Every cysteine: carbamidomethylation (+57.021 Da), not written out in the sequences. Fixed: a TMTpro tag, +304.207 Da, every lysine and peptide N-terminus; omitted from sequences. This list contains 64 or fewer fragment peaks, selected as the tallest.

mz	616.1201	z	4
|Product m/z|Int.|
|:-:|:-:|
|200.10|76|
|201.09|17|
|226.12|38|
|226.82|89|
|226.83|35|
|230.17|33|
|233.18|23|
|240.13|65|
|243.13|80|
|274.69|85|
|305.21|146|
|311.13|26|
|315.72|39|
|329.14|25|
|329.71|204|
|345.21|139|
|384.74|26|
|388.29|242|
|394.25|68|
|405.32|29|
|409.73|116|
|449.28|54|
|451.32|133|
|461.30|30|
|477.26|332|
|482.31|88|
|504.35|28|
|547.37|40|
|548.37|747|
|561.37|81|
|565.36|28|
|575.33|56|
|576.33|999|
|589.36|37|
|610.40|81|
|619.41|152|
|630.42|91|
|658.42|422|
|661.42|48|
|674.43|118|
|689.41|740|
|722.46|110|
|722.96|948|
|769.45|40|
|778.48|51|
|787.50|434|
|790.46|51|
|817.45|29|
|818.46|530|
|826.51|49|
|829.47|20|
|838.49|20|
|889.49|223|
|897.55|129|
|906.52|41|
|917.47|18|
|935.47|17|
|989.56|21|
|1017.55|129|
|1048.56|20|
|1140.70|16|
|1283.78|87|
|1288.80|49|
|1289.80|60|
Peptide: GDVLEAQPGAKPAAPK
Confidence: 99%
Chemical formula: C92[13C]21H188N22[15N]6O31
Explained intensity: 78%
Bond coverage: 12 of 15
Protein: Dihydrolipoyllysine-residue succinyltransferase component of 2-oxoglutarate dehydrogenase complex (sucB, Q6MJP1)
Position in protein: 152-167
Neutral mass: 2460.451 Da
Residues whose order the peaks leave open: G1-D2, G9-A10, P12-A13
Annotation: [(576.33, "b3"), (722.96, "y9²⁺"), (548.37, "y2"), (689.41, "b4"), (818.46, "b5"), (787.50, "y5"), (658.42, "int(PGAK)"), (477.26, "b2"), (889.49, "b6"), (619.41, "y3"), (305.21, "tag ion"), (451.32, "y1"), (1017.55, "b7"), (674.43, "y8²⁺"), (482.31, "y9³⁺"), (274.69, "y2²⁺"), (610.40, "y6²⁺"), (561.37, "int(GAK)"), (243.13, "int(LE)"), (200.10, "int(AQ)"), (394.25, "y5²⁺"), (240.13, "int(PAA)"), (778.48, "y10-NH3²⁺"), (790.46, "a5"), (826.51, "int(PGAKPA)"), (661.42, "a4"), (226.12, "int(QP)"), (504.35, "int(AK)"), (311.13, "int(EAQ-H2O)"), (329.14, "int(EAQ)"), (989.56, "a7"), (829.47, "b11-NH3²⁺"), (201.09, "int(EA)")]

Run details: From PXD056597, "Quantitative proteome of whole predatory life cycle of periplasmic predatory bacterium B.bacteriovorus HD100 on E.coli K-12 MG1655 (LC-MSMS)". Sample source (organism): Bdellovibrio bacteriovorus HD100. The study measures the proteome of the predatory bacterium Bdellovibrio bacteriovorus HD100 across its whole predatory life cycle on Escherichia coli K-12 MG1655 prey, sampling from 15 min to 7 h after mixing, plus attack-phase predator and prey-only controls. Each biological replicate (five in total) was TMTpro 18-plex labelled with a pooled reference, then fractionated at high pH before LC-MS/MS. Conditions of this sample: strain: HD100 and K-12 MG1655; material: cell pellet; genotype: wild type; medium: Ca/HEPES buffer. Protein digestion was performed with trypsin. For these measurements the instrument was Orbitrap Fusion Lumos.